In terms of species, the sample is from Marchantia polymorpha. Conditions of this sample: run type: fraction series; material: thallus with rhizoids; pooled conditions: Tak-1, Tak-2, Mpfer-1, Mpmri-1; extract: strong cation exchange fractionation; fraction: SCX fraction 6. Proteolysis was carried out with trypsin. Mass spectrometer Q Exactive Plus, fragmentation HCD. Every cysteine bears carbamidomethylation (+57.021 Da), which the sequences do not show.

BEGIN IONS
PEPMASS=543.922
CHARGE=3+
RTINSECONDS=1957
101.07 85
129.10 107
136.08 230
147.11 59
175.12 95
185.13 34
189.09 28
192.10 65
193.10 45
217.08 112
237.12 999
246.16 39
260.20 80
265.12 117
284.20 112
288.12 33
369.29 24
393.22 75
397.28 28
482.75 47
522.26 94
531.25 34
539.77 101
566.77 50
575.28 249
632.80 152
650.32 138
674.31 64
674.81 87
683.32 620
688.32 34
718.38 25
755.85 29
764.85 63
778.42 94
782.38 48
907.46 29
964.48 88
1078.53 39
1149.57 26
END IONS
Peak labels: 101.07 (Q immonium), 136.08 (Y immonium), 175.12 (y1), 189.09 (TD-CO internal), 217.08 (TD internal), 237.12 (a2), 246.16 (y2), 265.12 (b2), 288.12 (TDA internal), 393.22 (y3), 482.75 (y8(2+)), 522.26 (y4), 531.25 (y9-NH3(2+)), 539.77 (y9(2+)), 566.77 (y10-NH3(2+)), 575.28 (y10(2+)), 632.80 (y11(2+)), 650.32 (y5), 674.31 (y12-H2O(2+)), 674.81 (y12-NH3(2+)), 683.32 (y12(2+)), 755.85 (y13-H2O(2+)), 764.85 (y13(2+)), 778.42 (y6), 907.46 (y7), 964.48 (y8), 1078.53 (y9), 1149.57 (y10)
Candidate peptides:
1) TYTDANGEKQEFAR 99%
Modified residues: none | Share of listed intensity explained: 85% | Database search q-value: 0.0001 | Taxon: Marchantia polymorpha